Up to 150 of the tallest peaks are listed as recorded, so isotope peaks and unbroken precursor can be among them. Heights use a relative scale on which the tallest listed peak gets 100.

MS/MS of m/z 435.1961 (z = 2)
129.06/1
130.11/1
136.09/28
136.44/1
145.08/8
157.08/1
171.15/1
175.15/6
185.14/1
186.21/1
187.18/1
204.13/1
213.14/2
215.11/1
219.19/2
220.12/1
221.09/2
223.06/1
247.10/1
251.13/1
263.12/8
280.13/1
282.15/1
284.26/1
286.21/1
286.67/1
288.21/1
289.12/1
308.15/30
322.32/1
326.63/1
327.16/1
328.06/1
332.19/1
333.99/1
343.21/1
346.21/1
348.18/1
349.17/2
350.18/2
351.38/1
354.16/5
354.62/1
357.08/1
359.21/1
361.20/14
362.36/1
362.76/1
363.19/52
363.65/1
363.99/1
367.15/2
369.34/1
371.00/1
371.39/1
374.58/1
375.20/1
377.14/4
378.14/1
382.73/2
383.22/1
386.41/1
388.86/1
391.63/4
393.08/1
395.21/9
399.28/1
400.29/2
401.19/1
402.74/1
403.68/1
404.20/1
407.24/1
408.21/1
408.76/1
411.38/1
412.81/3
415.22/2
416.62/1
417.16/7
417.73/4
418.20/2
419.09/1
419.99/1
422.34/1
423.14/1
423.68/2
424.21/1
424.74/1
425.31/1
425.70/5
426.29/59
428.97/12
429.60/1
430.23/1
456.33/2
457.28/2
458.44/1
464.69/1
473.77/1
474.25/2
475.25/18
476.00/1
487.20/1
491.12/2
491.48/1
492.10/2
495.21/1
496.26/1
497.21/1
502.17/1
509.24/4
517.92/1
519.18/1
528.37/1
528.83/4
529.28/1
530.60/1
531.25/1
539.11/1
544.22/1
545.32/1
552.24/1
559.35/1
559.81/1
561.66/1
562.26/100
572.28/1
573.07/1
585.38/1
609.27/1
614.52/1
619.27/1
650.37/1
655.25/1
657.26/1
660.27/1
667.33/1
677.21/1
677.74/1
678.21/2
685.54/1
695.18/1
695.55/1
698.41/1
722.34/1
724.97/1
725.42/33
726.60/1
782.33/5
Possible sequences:
1) SGYSNWR, 99%
Mods: none | Precursor error: -5.9 ppm | Explained intensity: 71% | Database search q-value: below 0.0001 | Protein match: Glycosyl transferase family 1 domain-containing protein (AB1Y20_005639, A0AB34J6M2) | Protein's organism: Prymnesium parvum
Matched peaks: 136.09 (imm(Y)); 145.08 (b(2)); 175.15 (y(1)); 308.15 (b(3)); 354.16 (y(5)-H2O++); 361.20 (y(2)); 362.36 (y(2) isotope); 363.19 (y(5)++); 377.14 (b(4)-H2O); 378.14 (b(4)-H2O isotope); 382.73 (y(6)-H2O++); 391.63 (y(6)++); 395.21 (b(4)); 426.29 (precursor-H2O++); 475.25 (y(3)); 509.24 (b(5)); 562.26 (y(4)); 678.21 (b(6)-NH3); 725.42 (y(5)); 726.60 (y(5) isotope); 782.33 (y(6))

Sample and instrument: This one is from Prymnesium parvum. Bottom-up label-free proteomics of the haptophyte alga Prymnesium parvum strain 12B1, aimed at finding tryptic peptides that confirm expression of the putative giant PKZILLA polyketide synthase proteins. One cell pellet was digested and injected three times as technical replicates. Sample conditions: strain: 12B1; material: lyophilized cell pellet; extract: tryptic peptides (urea/SDS lysate). Proteins were cut into peptides with trypsin. How were the spectra acquired? On Orbitrap Fusion, using CID. Expect fragment mass errors of up to 0.5 m/z.